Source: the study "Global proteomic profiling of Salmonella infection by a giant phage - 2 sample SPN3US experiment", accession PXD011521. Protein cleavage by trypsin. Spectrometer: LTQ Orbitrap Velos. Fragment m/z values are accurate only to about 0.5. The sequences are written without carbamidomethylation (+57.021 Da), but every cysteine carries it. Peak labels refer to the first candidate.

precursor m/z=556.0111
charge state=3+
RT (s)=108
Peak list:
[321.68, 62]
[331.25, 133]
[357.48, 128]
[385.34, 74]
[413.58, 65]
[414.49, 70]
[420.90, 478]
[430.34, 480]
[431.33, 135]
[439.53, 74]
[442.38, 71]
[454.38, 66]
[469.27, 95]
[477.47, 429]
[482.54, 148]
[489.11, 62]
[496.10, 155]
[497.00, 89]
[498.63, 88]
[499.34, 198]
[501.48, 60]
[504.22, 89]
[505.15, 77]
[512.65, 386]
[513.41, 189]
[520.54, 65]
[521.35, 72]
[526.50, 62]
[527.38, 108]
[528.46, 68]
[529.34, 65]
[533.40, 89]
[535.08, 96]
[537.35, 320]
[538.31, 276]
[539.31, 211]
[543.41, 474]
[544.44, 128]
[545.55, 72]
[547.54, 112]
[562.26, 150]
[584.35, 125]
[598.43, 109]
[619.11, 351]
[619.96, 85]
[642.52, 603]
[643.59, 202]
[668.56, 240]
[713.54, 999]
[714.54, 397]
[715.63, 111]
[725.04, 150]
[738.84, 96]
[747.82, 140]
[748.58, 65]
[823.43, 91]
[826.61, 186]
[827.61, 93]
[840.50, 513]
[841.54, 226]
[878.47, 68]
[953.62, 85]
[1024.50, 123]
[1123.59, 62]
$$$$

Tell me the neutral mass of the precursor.
1665.011 Da, calculated as (m/z − 1.00728) × 3.

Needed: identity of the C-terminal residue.
Lysine, K.

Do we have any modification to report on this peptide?
No modification to report.

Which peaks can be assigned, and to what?
331.25,y3 +IAK
430.34,y4 +V
543.41,y5 +L
642.52,y6 +V
321.68,y6 2+
713.54,y7 +A
357.48,y7 2+
826.61,y8 +L
535.08,y11 2+ +GNA
584.35,y12 2+ +V
747.82,y15 2+ +LNV
499.34,b5
598.43,b6 +V
385.34,b8 2+ +GN
840.50,b9 +A
420.90,b9 2+
953.62,b10 +L
477.47,b10 2+
1024.50,b11 +A
512.65,b11 2+
1123.59,b12 +V
562.26,b12 2+
619.11,b13 2+ +L
668.56,b14 2+ +V
725.04,b15 2+ +I
431.33,y4 iso1
544.44,y5 iso1
643.59,y6 iso1
714.54,y7 iso1
827.61,y8 iso1
841.54,b9 iso1

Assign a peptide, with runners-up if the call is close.
TALNVVGNALAVLVIAK
How sure: confident, 99%

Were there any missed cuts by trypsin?
No.

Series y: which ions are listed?
y3, y4, y5, y6, y7, y8, y11, y12 and y15.

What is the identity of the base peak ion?
The peak at m/z 713.54 is assigned to y7, which represents the last 7 residues (AVLVIAK), charge 1+.